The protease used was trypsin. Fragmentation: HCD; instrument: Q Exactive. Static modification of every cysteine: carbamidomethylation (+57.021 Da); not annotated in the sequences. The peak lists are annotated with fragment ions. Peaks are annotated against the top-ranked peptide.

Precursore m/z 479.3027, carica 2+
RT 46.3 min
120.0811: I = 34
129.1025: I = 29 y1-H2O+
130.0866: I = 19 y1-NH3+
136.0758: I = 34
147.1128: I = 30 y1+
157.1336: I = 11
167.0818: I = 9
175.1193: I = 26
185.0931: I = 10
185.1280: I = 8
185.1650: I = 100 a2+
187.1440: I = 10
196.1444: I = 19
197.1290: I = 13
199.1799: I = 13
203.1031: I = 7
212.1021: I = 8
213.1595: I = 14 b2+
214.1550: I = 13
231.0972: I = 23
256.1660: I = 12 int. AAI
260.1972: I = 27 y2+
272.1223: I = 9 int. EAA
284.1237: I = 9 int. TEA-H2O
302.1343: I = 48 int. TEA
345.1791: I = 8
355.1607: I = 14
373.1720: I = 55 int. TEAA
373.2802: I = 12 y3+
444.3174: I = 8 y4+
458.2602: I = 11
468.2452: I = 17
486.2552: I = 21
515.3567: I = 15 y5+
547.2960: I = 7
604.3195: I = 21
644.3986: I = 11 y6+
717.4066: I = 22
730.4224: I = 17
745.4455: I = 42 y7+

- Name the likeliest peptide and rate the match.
  VITEAAILK (confidence 0.99)